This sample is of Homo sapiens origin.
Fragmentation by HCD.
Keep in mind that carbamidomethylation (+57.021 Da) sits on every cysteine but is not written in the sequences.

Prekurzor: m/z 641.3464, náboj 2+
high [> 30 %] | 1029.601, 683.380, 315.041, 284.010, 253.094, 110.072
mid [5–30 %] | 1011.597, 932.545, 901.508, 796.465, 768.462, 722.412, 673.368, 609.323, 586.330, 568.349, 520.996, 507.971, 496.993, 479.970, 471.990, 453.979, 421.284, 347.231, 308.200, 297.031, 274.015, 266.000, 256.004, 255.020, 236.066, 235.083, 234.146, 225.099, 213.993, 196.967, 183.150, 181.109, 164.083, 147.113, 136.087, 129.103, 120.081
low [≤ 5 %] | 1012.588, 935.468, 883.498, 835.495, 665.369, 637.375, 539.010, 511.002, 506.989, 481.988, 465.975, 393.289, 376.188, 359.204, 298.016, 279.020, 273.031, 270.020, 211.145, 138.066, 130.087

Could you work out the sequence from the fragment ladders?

The precursor is at m/z 641.3464, its charge is 2+, and its neutral mass is 1280.678 Da.

The y ladder begins at 19.018 (water plus a proton) and is read from the C-terminus:
y1 147.113: +128.095 = K
y2 234.146: +87.033 = S
y3 347.231: +113.085 = L/I
y5 609.323: +262.092 = perhaps D + F, or M + M (order unknown)
y6 722.412: +113.089 = L/I
y7 835.495: +113.083 = L/I
y8 932.545: +97.050 = P
y9 1029.601: +97.056 = P
From the final y ion to the full peptide (MH+): 252.08 = perhaps D + H (order unknown)

In the b series, reading runs from the N-terminus and begins at a proton (1.007):
b2 253.094: +252.087 = perhaps D + H (order unknown)
b ion 673.368: +420.274 = an unread stretch
b ion 935.468: +262.100 = perhaps D + F, or M + M (order unknown)
Interval from the last b ion to the full peptide (MH+ less H2O): 328.21 = an unread stretch

Partial sequence: (252.087 Da)PPLL(262.100 Da)LSK. Mass does not tell L from I, so L stands for either.

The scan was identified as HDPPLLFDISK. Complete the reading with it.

Gap 252.087 -> HD (252.086)
Gap 262.100 -> FD (262.095)
Whole peptide: calculated 1280.676 Da, measured 1280.678.

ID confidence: firm
Fragment matches: 110.072: imm(H), 120.081: imm(F), 129.103: y1-H2O, 130.087: y1-NH3, 147.113: y1, 225.099: a2, 234.146: y2, 235.083: b2-H2O, 253.094: b2, 308.200: int(PPL), 347.231: y3, 376.188: int(LFD), 421.284: int(PPLL), 568.349: int(PPLLF), 586.330: int(PLLFD), 609.323: y5, 673.368: b6, 683.380: int(PPLLFD), 722.412: y6, 835.495: y7, 932.545: y8, 935.468: b8, 1011.597: y9-H2O, 1012.588: y9-NH3, 1029.601: y9